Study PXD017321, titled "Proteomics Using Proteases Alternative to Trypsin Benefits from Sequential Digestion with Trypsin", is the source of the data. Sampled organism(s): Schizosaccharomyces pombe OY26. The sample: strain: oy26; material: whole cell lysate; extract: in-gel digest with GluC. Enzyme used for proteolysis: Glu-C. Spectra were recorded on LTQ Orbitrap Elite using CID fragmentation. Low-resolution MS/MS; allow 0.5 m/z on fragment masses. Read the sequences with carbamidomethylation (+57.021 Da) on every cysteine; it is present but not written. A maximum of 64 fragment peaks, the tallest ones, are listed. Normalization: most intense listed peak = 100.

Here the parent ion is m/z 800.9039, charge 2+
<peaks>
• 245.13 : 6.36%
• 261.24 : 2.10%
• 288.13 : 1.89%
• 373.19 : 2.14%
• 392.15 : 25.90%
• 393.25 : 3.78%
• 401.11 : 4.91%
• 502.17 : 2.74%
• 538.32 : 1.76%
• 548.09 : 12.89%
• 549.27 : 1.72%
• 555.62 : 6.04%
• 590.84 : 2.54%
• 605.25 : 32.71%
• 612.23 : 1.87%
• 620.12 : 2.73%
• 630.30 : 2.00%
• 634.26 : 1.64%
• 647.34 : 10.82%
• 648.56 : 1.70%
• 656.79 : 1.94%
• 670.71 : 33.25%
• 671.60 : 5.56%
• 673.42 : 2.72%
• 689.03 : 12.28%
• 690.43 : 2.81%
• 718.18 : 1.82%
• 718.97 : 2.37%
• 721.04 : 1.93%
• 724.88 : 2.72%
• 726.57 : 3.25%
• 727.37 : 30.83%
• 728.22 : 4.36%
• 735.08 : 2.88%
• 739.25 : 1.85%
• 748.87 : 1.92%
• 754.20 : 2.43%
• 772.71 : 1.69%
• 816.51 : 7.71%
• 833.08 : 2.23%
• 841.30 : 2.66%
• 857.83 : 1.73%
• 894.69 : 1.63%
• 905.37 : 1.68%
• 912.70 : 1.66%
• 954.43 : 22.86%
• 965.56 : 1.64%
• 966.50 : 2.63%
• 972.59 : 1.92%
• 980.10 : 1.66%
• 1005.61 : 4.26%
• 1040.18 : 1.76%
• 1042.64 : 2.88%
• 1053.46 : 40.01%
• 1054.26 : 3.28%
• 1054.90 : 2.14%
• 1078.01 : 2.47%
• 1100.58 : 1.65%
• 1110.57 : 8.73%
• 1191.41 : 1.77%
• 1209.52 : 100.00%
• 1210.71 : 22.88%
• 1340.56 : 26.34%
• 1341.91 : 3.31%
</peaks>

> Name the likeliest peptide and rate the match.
{"(-17.03)-QIRNGDSSIVGVMIE": "99%"}

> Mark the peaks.
1209.52: b_12
1053.46: b_10
670.71: b_13++
605.25: b_12++
727.37: b_14++
1340.56: b_13
392.15: y_3
1210.71: b_12 M+1
954.43: b_9
548.09: y_5
689.03: y_13++
647.34: y_6
1110.57: b_11
393.25: y_3 M+1
1054.26: b_10 M+1
841.30: b_8
754.20: b_7
261.24: y_2
630.30: y_6-NH3
549.27: y_5 M+1